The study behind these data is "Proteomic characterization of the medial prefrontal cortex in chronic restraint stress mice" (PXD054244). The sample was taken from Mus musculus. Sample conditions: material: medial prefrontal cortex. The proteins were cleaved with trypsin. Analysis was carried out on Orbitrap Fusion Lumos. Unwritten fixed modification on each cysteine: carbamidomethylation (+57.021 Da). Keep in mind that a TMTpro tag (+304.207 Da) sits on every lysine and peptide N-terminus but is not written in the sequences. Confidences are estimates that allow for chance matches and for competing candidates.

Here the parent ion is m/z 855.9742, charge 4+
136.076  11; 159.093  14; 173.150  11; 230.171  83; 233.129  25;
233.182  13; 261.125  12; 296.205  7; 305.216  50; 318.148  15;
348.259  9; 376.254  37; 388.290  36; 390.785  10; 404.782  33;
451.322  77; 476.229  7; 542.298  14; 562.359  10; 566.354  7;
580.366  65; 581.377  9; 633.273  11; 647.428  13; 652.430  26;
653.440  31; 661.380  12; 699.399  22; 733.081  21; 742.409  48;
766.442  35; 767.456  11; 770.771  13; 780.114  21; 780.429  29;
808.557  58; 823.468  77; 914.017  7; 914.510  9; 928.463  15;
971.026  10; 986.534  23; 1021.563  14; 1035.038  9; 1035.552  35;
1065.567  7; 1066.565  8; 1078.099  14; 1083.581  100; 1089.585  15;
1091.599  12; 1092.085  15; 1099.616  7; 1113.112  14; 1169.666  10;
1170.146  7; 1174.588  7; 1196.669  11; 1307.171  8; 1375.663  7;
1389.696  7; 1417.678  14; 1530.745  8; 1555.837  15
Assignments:
mz,ion
1083.58,y6
823.47,y4
451.32,y1
580.37,y2
808.56,b2
305.22,whole tag
742.41,b11(3+)
376.25,b1
766.44,y3
404.78,b2(2+)
233.13,internal PY-CO
986.53,y5
699.40,b10(3+)
780.11,b12(3+)
318.15,internal PYG
1113.11,b11(2+)
159.09,immonium W
542.30,y6(2+)
261.13,internal PY
661.38,b9(3+)
1196.67,y7
136.08,immonium Y
633.27,internal PYGWE
1169.67,b12(2+)
562.36,y2-H2O
348.26,a1
1066.57,y6-NH3
1307.17,y16(2+)
1065.57,y6-H2O
566.35,b5(2+)
Likeliest peptide: AKPPEECKENELPYGWEK (almost certain)
Mods: only the fixed ones
Theoretical neutral mass: 3419.8542 Da
Precursor error: +4.0 ppm
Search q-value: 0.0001
Measured neutral mass: 3419.868 Da
Residues the ladder does not order: P3-E5, E6-E9